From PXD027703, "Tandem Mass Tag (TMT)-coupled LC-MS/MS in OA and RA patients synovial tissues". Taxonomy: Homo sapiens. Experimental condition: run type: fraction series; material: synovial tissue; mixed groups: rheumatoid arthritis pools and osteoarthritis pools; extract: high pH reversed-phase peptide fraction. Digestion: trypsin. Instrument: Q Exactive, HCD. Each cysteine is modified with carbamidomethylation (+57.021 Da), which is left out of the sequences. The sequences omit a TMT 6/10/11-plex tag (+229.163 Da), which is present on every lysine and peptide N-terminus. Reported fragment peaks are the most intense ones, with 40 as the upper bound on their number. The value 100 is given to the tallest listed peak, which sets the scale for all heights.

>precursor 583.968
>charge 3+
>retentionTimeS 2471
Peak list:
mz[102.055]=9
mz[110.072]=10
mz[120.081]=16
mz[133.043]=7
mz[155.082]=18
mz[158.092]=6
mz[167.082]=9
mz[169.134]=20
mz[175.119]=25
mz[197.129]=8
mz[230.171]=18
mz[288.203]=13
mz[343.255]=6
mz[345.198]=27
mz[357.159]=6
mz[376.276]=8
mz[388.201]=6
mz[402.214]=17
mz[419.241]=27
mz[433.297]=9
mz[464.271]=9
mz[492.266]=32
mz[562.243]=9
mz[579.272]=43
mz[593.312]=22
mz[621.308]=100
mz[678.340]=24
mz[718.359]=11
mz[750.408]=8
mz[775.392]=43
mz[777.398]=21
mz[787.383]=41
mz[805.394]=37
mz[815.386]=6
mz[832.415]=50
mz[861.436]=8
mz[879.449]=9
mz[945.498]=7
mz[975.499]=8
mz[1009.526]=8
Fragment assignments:
y1	175.119
y3	419.241
y4	579.272
y5	678.340
y6	775.392
y6^2	388.201
y7	832.415
y8	945.498
b1	345.198
b2	492.266
b3	621.308
b4	718.359
b5	805.394
b7	975.499
y1-NH3	158.092
y3-NH3	402.214
y4-NH3	562.243
y7-NH3	815.386
b5-H2O	787.383
a2	464.271
a3	593.312
a5	777.398
internal GP	155.082
internal PV-CO	169.134
internal PV	197.129
internal PVC	357.159
immonium E	102.055
immonium F	120.081
immonium C(cam)	133.043
cleaved tag	230.171
Ranking:
1. DFEPSLGPVCPFR (confidence 0.99)
Mods: only the fixed ones
Molecular formula: C77[13C]4H121N18[15N]O22S
Theoretical neutral mass: 1748.8759 Da
Intensity explained: 89%
Bond coverage: 11 of 12
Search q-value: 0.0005
Taxon: Homo sapiens
Observed mass: 1748.882 Da
Order not fixed by the main ion series: P11-F12